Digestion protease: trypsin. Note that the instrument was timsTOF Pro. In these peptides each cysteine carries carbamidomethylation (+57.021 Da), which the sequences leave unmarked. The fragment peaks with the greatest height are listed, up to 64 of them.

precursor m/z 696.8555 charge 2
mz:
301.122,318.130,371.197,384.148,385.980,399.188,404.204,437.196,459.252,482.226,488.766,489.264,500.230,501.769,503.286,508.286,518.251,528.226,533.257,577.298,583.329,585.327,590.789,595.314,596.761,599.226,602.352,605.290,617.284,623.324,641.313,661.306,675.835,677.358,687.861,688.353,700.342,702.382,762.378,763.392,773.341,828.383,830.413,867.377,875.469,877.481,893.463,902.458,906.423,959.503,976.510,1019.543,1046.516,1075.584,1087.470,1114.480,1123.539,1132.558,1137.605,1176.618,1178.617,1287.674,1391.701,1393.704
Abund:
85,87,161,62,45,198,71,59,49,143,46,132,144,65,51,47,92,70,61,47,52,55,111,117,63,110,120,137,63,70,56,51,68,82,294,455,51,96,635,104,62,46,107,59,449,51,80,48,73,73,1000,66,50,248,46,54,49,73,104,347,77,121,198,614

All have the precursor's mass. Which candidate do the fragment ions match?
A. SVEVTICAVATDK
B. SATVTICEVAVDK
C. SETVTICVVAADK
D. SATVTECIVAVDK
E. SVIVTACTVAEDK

C, namely SETVTICVVAADK.

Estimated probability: 99%
Annotation: y_9 at 976.51 | y_7 at 762.38 | prec-NH3++ at 688.35 | y_8 at 875.47 | y_11 at 1176.62 | prec-H2O++ at 687.86 | y_10 at 1075.58 | b_4-H2O at 399.19 | b_5-H2O at 500.23 | y_12-H2O at 1287.67 | y_6 at 602.35 | b_5 at 518.25 | b_3 at 318.13 | y_9-NH3 at 959.50 | b_7-H2O at 773.34 | y_6-NH3 at 585.33 | y_5 at 503.29 | y_9++ at 488.77